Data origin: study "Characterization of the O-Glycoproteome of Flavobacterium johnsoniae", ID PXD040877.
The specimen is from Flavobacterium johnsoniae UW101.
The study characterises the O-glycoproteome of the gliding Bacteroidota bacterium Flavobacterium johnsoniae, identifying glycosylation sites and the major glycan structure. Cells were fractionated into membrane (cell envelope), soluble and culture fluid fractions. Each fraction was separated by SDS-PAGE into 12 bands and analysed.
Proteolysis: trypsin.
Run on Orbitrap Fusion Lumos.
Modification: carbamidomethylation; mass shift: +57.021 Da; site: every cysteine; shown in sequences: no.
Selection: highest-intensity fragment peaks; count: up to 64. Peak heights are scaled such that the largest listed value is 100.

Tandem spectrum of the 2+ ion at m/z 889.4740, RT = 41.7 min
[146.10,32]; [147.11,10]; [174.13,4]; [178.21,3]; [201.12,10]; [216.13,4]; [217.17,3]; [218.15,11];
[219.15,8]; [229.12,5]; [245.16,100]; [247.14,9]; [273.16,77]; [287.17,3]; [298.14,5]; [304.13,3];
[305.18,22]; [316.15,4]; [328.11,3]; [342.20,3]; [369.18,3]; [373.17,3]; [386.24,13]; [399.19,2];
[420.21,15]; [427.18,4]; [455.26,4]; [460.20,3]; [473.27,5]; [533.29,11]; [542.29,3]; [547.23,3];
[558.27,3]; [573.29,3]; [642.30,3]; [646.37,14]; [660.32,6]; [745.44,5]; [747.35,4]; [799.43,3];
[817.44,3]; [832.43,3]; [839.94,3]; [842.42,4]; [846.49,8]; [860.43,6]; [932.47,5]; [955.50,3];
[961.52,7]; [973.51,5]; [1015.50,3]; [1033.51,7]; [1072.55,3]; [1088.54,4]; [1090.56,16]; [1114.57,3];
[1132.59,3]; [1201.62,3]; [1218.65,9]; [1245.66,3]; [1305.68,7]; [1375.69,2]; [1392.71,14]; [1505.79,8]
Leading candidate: [Delta:H(2)C(2)]-VFLSSKEDTVLLDSAK, probability 65%
Observed mass: 1776.933 Da
Fragment ions: 147.11 = y1 | 201.12 = y2-NH3 | 216.13 = int. SK | 218.15 = y2 | 229.12 = int. LD | 245.16 = a2 | 273.16 = b2 | 287.17 = y3-H2O | 298.14 = int. DTV-H2O | 305.18 = y3 | 316.15 = int. DTV | 342.20 = int. LLD | 373.17 = int. KED | 386.24 = b3 | 420.21 = y4 | 455.26 = b4-H2O | 460.20 = int. SKED | 473.27 = b4 | 533.29 = y5 | 542.29 = b5-H2O | 646.37 = y6 | 745.44 = y7 | 799.43 = b7-H2O | 817.44 = b7 | 846.49 = y8 | 932.47 = b8 | 961.52 = y9 | 1015.50 = b9-H2O | 1033.51 = b9 | 1072.55 = y10-H2O | 1090.56 = y10 | 1114.57 = b10-H2O | 1132.59 = b10 | 1201.62 = y11-NH3 | 1218.65 = y11 | 1245.66 = b11 | 1305.68 = y12 | 1375.69 = y13-NH3 | 1392.71 = y13 | 1505.79 = y14